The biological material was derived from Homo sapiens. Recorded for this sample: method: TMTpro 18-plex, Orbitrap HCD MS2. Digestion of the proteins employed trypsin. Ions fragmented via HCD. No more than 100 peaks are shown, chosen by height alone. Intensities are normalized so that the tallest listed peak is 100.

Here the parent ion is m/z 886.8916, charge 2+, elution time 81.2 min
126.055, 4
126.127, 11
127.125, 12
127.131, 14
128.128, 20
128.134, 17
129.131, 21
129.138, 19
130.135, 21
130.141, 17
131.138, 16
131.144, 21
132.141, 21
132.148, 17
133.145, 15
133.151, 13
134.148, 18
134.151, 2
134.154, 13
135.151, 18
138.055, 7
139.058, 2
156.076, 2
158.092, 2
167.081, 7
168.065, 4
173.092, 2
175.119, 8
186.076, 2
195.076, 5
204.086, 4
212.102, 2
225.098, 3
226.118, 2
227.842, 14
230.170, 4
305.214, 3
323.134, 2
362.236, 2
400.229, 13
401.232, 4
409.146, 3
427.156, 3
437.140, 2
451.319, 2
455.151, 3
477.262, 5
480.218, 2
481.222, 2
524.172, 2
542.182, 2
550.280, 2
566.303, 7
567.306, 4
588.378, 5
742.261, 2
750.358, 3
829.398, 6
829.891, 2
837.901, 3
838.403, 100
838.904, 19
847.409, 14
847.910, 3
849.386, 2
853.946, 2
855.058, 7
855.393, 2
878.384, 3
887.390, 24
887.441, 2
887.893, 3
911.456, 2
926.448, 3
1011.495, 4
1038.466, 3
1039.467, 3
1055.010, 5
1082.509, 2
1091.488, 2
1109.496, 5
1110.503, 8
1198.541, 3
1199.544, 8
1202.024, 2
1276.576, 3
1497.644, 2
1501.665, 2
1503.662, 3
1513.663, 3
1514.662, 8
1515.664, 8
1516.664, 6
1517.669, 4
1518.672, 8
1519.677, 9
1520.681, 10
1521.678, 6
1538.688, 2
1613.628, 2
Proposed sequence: (tmtpro)-GDSGESSGGAPS(ph)PQR - confident
Precursor error: -0.7 ppm; Intensity explained: 50%; From protein: Isoform 6 of Endonuclease V (ENDOV, Q8N8Q3-6); Location: 273-287; Protein's organism: Homo sapiens
Identified fragments: tag reporter 129.131 | tag reporter 132.141 | tag reporter 130.135 | tag reporter 131.144 | tag reporter 128.128 | tag reporter 129.138 | tag reporter 134.148 | tag reporter 135.151 | tag reporter 128.134 | tag reporter 130.141 | tag reporter 132.148 | tag reporter 131.138 | tag reporter 133.145 | tag reporter 127.131 | tag reporter 133.151 | tag reporter 134.154 | y3 400.229 | tag reporter 127.125 | tag reporter 126.127 | y1 175.119 | y5-H3PO4 566.303 | b2 477.262 | b10 1109.496 | y5-H3PO4 M+1 567.306 | y3 M+1 401.232 | precursor-H3PO4(2+) 837.901 | b9 1038.466 | y13-H3PO4 1198.541 | b9 M+1 1039.467 | b5 750.358 | intact tag 305.214 | precursor-NH3(2+) 878.384 | int(PQ) 226.118 | b10-H2O 1091.488 | b1 362.236 | y1-NH3 158.092 | tag reporter 134.151